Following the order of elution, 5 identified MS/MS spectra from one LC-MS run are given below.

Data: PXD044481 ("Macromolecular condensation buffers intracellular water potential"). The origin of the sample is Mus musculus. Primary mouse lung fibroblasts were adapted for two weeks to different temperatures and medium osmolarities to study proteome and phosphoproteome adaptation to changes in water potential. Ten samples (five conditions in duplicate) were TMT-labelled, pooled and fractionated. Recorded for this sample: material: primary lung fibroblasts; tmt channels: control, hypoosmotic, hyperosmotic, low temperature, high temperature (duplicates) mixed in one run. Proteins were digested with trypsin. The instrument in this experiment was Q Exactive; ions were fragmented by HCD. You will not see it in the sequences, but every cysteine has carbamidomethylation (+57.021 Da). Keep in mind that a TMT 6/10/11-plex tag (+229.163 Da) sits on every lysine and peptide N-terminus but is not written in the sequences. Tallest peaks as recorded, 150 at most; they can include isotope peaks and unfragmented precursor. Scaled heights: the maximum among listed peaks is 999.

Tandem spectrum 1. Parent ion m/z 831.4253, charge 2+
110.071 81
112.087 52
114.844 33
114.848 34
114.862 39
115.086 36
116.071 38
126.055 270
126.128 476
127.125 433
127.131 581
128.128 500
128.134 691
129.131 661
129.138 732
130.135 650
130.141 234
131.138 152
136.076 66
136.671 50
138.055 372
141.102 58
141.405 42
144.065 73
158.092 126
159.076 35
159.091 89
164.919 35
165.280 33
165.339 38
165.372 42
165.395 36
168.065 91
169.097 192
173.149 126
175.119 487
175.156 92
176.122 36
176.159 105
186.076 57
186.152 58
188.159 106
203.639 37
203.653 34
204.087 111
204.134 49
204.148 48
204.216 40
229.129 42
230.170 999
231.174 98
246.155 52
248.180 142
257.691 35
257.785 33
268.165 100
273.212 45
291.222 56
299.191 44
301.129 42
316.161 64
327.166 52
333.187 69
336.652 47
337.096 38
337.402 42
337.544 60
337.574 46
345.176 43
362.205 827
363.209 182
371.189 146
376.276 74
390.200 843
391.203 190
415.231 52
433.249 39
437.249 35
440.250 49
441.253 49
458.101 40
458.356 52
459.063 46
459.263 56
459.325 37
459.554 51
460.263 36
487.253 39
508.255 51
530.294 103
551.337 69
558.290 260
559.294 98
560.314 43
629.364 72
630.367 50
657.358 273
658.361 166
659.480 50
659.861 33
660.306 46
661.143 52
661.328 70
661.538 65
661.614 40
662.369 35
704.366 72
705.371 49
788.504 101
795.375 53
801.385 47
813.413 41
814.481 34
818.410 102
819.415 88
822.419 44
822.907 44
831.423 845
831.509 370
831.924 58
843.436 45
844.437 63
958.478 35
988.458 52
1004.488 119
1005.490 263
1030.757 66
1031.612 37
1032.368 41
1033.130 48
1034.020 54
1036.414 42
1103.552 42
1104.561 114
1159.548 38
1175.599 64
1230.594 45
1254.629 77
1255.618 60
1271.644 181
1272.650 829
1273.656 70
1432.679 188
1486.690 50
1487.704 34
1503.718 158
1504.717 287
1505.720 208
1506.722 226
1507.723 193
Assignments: immonium R-NH3 at 112.087, reporter ion at 126.128, reporter ion at 127.125, reporter ion at 127.131, reporter ion at 128.128, reporter ion at 128.134, reporter ion at 129.131, reporter ion at 129.138, reporter ion at 130.135, reporter ion at 130.141, reporter ion at 131.138, y1-NH3 at 158.092, immonium W at 159.091, y1 at 175.119, y1 13C at 176.122, y2-NH3 at 229.129, tag ion at 230.170, tag ion 13C at 231.174, y2 at 246.155, int. PAV at 268.165, y3-NH3 at 316.161, y3 at 333.187, a1 at 362.205, a1 13C at 363.209, b1 at 390.200, b1 13C at 391.203, y4-NH3 at 415.231, b2 at 487.253, a3 at 530.294, b3 at 558.290, b3 13C at 559.294, y6 at 560.314, a4 at 629.364, a4 13C at 630.367, b4 at 657.358, b4 13C at 658.361, y8 at 704.366, y8 13C at 705.371, y9-NH3 at 801.385, y9 at 818.410, y9 13C at 819.415, b5 at 843.436, b5 13C at 844.437, y10 at 1004.488, y10 13C at 1005.490, y11 at 1103.552, y11 13C at 1104.561, y13-NH3 at 1254.629, y13 at 1271.644, y13 13C at 1272.650, y13 13C2 at 1273.656
Possible sequences:
1) CPAVWNGSGAVSAR selected as M+1 (prob. 99%)

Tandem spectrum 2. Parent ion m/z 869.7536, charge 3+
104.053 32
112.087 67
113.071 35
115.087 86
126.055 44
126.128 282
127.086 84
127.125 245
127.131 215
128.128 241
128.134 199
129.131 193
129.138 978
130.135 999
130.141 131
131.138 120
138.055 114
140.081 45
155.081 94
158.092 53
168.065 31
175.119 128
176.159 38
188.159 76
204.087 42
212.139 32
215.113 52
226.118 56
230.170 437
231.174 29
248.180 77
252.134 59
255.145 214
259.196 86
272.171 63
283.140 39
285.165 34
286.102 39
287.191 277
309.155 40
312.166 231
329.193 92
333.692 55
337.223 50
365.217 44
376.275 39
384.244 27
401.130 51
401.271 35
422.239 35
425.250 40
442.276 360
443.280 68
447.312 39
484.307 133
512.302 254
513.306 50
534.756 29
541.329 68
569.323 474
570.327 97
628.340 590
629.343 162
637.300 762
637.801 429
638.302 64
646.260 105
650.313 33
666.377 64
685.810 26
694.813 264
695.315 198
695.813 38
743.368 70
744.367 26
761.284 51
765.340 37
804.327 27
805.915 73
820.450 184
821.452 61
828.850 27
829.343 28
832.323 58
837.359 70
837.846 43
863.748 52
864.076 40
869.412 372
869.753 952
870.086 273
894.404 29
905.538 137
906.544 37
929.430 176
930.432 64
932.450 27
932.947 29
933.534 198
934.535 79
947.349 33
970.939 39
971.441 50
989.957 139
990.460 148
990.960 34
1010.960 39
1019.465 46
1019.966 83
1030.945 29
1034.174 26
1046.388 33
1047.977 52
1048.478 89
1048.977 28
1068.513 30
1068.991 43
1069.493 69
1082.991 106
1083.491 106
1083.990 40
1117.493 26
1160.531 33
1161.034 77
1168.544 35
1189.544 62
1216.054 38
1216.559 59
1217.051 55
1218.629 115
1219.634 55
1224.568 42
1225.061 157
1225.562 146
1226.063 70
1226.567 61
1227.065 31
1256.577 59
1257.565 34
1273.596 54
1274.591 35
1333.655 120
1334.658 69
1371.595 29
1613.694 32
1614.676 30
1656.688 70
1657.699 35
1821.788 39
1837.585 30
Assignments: immonium M at 104.053, immonium R-NH3 at 112.087, reporter ion at 126.128, int. GP-CO at 127.086, reporter ion at 127.125, reporter ion at 127.131, reporter ion at 128.128, reporter ion at 128.134, reporter ion at 129.131, reporter ion at 129.138, reporter ion at 130.135, reporter ion at 130.141, reporter ion at 131.138, int. GP at 155.081, y1-NH3 at 158.092, y1 at 175.119, int. PQ at 226.118, tag ion at 230.170, tag ion 13C at 231.174, int. GPP at 252.134, y2-NH3 at 255.145, a1 at 259.196, y2 at 272.171, int. PQG at 283.140, int. P[+15.9949]GD at 286.102, b1 at 287.191, int. GPPG at 309.155, y3-NH3 at 312.166, y3 at 329.193, int. PPGL at 365.217, b2 at 384.244, int. P[+15.9949]GDD at 401.130, y4-NH3 at 425.250, y4 at 442.276, y4 13C at 443.280, a3 at 484.307, b3 at 512.302, b3 13C at 513.306, y10-NH3^2 at 534.756, a4 at 541.329, b4 at 569.323, b4 13C at 570.327, y6 at 628.340, y6 13C at 629.343, y12^2 at 637.300, y12^2 13C at 637.801, y12^2 13C2 at 638.302, b5 at 666.377, y13-H2O^2 at 685.810, y13^2 at 694.813, y13^2 13C at 695.315, y13^2 13C2 at 695.813, y7 at 743.368, y7 13C at 744.367, b7 at 820.450, b7 13C at 821.452, y16-NH3^2 at 828.850, y16^2 at 837.359, parent-NH3^3 at 863.748, parent-NH3^3 13C at 864.076, a8 at 905.538, a8 13C at 906.544, y9 at 929.430, y9 13C at 930.432, b17^2 at 932.450, b17^2 13C at 932.947, b8 at 933.534, b8 13C at 934.535, y19^2 at 970.939, y19^2 13C at 971.441, b18^2 at 989.957, b18^2 13C at 990.460, b18^2 13C2 at 990.960, y20-NH3^2 at 1010.960, y20^2 at 1019.465, y20^2 13C at 1019.966, y21^2 at 1047.977, y21^2 13C at 1048.478, y21^2 13C2 at 1048.977, y10-NH3 at 1068.513, b20^2 at 1082.991, b20^2 13C at 1083.491, b20^2 13C2 at 1083.990, y23^2 at 1160.531, y23^2 13C at 1161.034, b11 at 1218.629, b11 13C at 1219.634, y12-NH3 at 1256.577, y12 at 1273.596, y12 13C at 1274.591, b12 at 1333.655, b12 13C at 1334.658, y13-NH3 at 1371.595, y16-NH3 at 1656.688, y16-NH3 13C at 1657.699
Possible sequences:
1) GPQGPPGLP[+15.9949]GDDGMRGEDGEIGPR selected as M+1 (prob. 99%)

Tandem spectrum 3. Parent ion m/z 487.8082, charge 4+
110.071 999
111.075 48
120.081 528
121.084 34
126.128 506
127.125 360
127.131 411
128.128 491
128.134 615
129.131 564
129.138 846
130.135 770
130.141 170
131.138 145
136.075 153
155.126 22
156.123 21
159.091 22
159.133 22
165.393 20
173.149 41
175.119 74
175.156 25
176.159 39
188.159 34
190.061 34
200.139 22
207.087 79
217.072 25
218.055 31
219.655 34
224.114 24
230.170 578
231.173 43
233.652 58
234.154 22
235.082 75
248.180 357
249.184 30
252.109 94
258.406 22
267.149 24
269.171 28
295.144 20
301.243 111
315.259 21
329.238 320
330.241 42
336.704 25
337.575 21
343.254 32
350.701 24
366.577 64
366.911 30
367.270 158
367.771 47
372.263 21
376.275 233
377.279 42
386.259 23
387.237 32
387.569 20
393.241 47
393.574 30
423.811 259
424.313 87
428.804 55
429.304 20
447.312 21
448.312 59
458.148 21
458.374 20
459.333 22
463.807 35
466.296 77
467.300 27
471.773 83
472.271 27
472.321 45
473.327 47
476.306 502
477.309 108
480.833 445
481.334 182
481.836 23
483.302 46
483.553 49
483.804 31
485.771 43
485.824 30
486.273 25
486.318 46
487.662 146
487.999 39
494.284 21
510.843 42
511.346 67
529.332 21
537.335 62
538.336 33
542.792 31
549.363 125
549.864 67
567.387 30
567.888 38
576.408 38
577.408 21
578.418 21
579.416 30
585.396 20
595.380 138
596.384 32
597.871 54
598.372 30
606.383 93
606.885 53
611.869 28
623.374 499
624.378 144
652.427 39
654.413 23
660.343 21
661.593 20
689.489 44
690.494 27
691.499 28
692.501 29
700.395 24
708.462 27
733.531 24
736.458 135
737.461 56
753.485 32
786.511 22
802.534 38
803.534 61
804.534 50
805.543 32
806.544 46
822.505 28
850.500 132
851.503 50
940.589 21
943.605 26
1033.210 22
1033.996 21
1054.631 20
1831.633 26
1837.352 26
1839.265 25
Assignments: immonium H at 110.071, immonium H 13C at 111.075, immonium F at 120.081, immonium F 13C at 121.084, reporter ion at 126.128, reporter ion at 127.125, reporter ion at 127.131, reporter ion at 128.128, reporter ion at 128.134, reporter ion at 129.131, reporter ion at 129.138, reporter ion at 130.135, reporter ion at 130.141, reporter ion at 131.138, int. NH-CO at 224.114, tag ion at 230.170, tag ion 13C at 231.173, int. NH at 252.109, int. FF-CO at 267.149, int. FF at 295.144, a1 at 301.243, b1 at 329.238, b1 13C at 330.241, y5^3 at 366.577, y5^3 13C at 366.911, y2^2 at 367.270, y2^2 13C at 367.771, y1 at 376.275, y1 13C at 377.279, y3^2 at 423.811, y3^2 13C at 424.313, a2 at 448.312, y4-NH3^2 at 472.321, b2 at 476.306, b2 13C at 477.309, y4^2 at 480.833, y4^2 13C at 481.334, y4^2 13C2 at 481.836, parent-NH3^4 at 483.302, parent-NH3^4 13C at 483.553, parent-NH3^4 13C2 at 483.804, b6-NH3^2 at 485.771, b6-NH3^2 13C at 486.273, b6^2 at 494.284, b7-NH3^2 at 542.792, y5^2 at 549.363, y5^2 13C at 549.864, a3 at 595.380, a3 13C at 596.384, y6-NH3^2 at 597.871, y6-NH3^2 13C at 598.372, y6^2 at 606.383, y6^2 13C at 606.885, b3 at 623.374, b3 13C at 624.378, y7-NH3^2 at 654.413, a4 at 708.462, y2 at 733.531, b4 at 736.458, b4 13C at 737.461, a5 at 822.505, b5 at 850.500, b5 13C at 851.503
Possible sequences:
1) VFFINHNIKK selected as M+1 (prob. 99%)

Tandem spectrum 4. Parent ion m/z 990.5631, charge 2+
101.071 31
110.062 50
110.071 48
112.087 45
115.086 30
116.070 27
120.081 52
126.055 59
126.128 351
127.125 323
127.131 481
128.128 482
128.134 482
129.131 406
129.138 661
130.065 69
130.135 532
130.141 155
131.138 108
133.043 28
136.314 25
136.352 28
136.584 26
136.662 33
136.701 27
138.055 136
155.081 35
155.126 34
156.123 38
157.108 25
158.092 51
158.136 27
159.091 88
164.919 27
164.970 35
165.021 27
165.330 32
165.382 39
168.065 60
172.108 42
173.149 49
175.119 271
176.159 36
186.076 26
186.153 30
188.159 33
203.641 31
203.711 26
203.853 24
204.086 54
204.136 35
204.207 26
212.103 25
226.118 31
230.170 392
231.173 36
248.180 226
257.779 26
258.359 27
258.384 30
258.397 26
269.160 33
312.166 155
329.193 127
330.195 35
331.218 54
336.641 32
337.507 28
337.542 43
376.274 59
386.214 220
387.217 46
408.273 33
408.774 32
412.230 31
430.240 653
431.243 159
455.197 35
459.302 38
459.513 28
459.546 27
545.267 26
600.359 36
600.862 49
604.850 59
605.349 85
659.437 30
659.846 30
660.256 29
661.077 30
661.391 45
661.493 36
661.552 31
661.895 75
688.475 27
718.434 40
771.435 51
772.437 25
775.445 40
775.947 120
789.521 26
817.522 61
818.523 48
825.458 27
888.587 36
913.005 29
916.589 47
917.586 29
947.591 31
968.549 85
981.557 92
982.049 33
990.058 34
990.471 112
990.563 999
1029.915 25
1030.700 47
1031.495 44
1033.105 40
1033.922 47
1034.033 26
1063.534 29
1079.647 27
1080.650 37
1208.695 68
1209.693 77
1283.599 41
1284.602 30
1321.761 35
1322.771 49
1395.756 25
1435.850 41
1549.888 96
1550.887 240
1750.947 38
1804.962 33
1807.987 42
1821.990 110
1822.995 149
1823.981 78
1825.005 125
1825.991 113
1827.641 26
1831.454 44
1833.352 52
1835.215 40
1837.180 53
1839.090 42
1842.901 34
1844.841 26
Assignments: immonium R-NH3 at 112.087, reporter ion at 126.128, reporter ion at 127.125, reporter ion at 127.131, reporter ion at 128.128, reporter ion at 128.134, reporter ion at 129.131, reporter ion at 129.138, reporter ion at 130.135, reporter ion at 130.141, reporter ion at 131.138, y1-H2O at 157.108, y1-NH3 at 158.092, y1 at 175.119, tag ion at 230.170, tag ion 13C at 231.173, y3-NH3 at 312.166, y3 at 329.193, y3 13C at 330.195, b1 at 331.218, y4-H2O at 412.230, y4 at 430.240, y4 13C at 431.243, y5 at 545.267, b6^2 at 604.850, b6^2 13C at 605.349, b7^2 at 661.391, b7^2 13C at 661.895, b2 at 688.475, y7 at 771.435, y7 13C at 772.437, b9^2 at 775.445, b9^2 13C at 775.947, a3 at 789.521, b3 at 817.522, b3 13C at 818.523, a4 at 888.587, b4 at 916.589, b4 13C at 917.586, parent-NH3^2 at 981.557, parent^2 at 990.058, parent^2 13C at 990.563, y9 at 1063.534, b5 at 1079.647, b5 13C at 1080.650, b6 at 1208.695, b6 13C at 1209.693, b9 at 1549.888, b9 13C at 1550.887
Possible sequences:
1) TKEVYELLDTPGR selected as M+1 (prob. 99%)

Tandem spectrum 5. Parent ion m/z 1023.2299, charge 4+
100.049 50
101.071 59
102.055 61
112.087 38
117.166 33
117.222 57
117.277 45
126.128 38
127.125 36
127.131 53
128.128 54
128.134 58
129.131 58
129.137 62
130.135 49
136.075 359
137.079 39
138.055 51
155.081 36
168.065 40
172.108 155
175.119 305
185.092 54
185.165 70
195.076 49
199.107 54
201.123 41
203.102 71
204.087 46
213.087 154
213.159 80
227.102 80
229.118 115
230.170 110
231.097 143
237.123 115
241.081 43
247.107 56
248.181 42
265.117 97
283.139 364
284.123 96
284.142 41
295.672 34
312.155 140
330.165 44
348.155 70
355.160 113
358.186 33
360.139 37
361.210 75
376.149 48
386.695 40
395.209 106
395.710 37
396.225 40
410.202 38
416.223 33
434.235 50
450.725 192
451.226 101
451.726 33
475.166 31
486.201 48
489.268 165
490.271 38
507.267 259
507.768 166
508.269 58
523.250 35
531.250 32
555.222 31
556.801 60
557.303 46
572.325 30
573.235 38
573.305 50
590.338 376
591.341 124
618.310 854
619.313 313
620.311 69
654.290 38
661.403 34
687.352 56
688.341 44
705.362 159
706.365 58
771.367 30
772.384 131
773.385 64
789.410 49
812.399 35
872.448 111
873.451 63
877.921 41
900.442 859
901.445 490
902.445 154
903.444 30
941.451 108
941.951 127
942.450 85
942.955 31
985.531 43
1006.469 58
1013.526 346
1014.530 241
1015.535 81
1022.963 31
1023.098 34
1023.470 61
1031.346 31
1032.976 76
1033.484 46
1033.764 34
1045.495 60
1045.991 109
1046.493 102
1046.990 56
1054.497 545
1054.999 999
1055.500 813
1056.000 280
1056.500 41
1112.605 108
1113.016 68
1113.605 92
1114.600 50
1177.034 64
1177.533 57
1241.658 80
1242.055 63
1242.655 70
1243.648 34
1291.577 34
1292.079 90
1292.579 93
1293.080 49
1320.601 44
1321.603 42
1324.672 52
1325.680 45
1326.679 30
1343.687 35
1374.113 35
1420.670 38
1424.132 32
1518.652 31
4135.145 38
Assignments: immonium Q at 101.071, immonium E at 102.055, immonium R-NH3 at 112.087, reporter ion at 126.128, reporter ion at 127.125, reporter ion at 127.131, reporter ion at 128.128, reporter ion at 128.134, reporter ion at 129.131, reporter ion at 129.137, reporter ion at 130.135, immonium Y at 136.075, immonium Y 13C at 137.079, int. PG at 155.081, y1 at 175.119, int. DP-CO at 185.092, int. IV-CO at 185.165, int. EP-CO at 199.107, int. VE-CO at 201.123, int. TT at 203.102, int. DP at 213.087, int. IV at 213.159, int. EP at 227.102, int. VE at 229.118, tag ion at 230.170, int. ET at 231.097, int. TY-CO at 237.123, int. TY-H2O at 247.107, int. TY at 265.117, int. PGQ at 283.139, int. EPG at 284.123, int. PGQ 13C at 284.142, y5^2 at 295.672, int. VET-H2O at 312.155, int. VET at 330.165, int. QEP at 355.160, int. TEE at 360.139, b1 at 361.210, int. PGQI at 396.225, int. GTTR at 416.223, int. TEED at 475.166, int. PEGAM at 486.201, b2 at 489.268, b2 13C at 490.271, y5-H2O at 572.325, int. PEGAMS at 573.235, y5-NH3 at 573.305, y5 at 590.338, y5 13C at 591.341, b3 at 618.310, b3 13C at 619.313, y6-H2O at 687.352, y6-NH3 at 688.341, y6 at 705.362, y6 13C at 706.365, b5 at 772.384, b5 13C at 773.385, a6 at 872.448, a6 13C at 873.451, b6 at 900.442, b6 13C at 901.445, b6 13C2 at 902.445, b6 13C3 at 903.444, y18^2 at 941.451, y18^2 13C at 941.951, y18^2 13C2 at 942.450, y18^2 13C3 at 942.955, a7 at 985.531, b7 at 1013.526, b7 13C at 1014.530, b7 13C2 at 1015.535, y20-H2O^2 at 1045.495, y20-NH3^2 at 1045.991, y20-NH3^2 13C at 1046.493, y20-NH3^2 13C2 at 1046.990, y20^2 at 1054.497, y20^2 13C at 1054.999, y20^2 13C2 at 1055.500, y20^2 13C3 at 1056.000, b8 at 1112.605, b8 13C at 1113.605, b8 13C2 at 1114.600, y24^2 at 1291.577, y24^2 13C at 1292.079, y24^2 13C2 at 1292.579, y24^2 13C3 at 1293.080, y12-NH3 at 1320.601, y12-NH3 13C at 1321.603, b10-H2O at 1324.672, b10-H2O 13C at 1325.680, b10-H2O 13C2 at 1326.679
Possible sequences:
1) MQEPGQIVETYTEEDPEGAMSVVSVETTDDGTTRR selected as M+3 (prob. 90%)